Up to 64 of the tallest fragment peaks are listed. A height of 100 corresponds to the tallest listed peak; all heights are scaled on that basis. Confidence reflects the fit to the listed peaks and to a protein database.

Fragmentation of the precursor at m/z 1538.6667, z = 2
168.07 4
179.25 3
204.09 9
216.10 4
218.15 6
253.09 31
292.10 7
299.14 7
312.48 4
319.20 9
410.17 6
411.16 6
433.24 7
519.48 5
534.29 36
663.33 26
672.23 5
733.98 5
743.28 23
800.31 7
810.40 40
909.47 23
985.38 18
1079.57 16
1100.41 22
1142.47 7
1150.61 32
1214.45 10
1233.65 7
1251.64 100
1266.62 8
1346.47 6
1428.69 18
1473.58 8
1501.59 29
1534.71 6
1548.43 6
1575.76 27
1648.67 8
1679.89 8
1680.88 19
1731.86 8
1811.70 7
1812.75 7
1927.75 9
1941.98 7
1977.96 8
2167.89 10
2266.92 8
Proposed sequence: HDTGC[Carbamidomethyl]TAGGGADNMGVFYDAGLVFETNTAK [confident]
Modified residues: carbamidomethylation on C5 | Elemental formula: C130H194N36O47S2 | Theoretical neutral mass: 3075.3338 Da | Mass error: -4.9 ppm | Bonds covered: 21 of 29 | Neutral mass: 3075.319 Da
Peak identities:
TN internal	216.10
y2	218.15
b2	253.09
y3	319.20
b4	411.16
y4	433.24
y5	534.29
y6	663.33
b6	672.23
b7	743.28
b8	800.31
y7	810.40
y8	909.47
b11	985.38
y10	1079.57
b12	1100.41
y11	1150.61
b13	1214.45
y13	1428.69
a16	1473.58
b16	1501.59
y14	1575.76
b17	1648.67
y16	1731.86
b18	1811.70
b22	2167.89
b23	2266.92

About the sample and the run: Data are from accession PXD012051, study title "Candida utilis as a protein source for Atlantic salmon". Source species: Salmo salar. Atlantic salmon were fed a fishmeal control diet or diets with soybean meal and/or Candida utilis yeast to study distal intestine responses and plasma proteome changes. Plasma from four fish per diet (fishmeal, soybean meal, soybean meal plus 200 g/kg C. utilis, fishmeal plus 200 g/kg C. utilis) was sampled after 30 days of feeding and analysed by label-free proteomics. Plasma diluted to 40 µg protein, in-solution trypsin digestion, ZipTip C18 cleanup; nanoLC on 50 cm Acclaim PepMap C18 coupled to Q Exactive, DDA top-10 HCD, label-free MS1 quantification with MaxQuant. Recorded for this sample: material: blood plasma. The digesting enzyme was trypsin. MS used: Q Exactive.